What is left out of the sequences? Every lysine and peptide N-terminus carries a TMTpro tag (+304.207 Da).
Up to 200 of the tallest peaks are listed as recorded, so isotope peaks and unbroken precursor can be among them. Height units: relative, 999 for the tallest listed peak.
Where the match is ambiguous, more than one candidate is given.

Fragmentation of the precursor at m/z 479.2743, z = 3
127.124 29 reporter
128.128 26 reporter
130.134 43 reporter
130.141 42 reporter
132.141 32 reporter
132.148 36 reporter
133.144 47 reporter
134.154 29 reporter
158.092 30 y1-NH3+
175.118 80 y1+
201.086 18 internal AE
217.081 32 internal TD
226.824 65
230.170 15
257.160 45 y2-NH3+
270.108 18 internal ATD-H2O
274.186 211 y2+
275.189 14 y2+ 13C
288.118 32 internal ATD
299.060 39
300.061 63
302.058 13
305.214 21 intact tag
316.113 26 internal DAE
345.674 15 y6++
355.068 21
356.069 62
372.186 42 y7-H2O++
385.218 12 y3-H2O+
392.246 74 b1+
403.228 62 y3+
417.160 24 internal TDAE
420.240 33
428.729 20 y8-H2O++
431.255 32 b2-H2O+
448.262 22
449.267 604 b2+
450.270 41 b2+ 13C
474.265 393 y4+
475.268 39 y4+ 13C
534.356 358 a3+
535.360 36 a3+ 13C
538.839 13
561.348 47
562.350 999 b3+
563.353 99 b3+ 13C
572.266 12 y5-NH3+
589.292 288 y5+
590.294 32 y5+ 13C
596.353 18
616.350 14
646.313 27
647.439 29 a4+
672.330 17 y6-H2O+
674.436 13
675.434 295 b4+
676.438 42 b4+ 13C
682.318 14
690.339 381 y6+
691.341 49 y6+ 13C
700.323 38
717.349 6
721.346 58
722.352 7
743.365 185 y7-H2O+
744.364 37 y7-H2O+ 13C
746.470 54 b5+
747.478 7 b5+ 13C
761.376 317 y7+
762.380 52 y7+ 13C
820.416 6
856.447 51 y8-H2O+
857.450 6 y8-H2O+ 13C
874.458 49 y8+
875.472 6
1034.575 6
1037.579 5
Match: SGILATDAEVR
Probability: 0.99
Monoisotopic mass: 1434.8003 Da
Error: +0.5 ppm
Bonds covered: 10 of 10
Organism: Bdellovibrio bacteriovorus
Neutral mass: 1434.801 Da
Order not fixed by the main ion series: none

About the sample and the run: The sample was sourced from Bdellovibrio bacteriovorus HD100. Experimental condition: strain: HD100 and K-12 MG1655; material: cell pellet; genotype: wild type; medium: Ca/HEPES buffer. The digestion used trypsin. The instrument used was Orbitrap Fusion Lumos.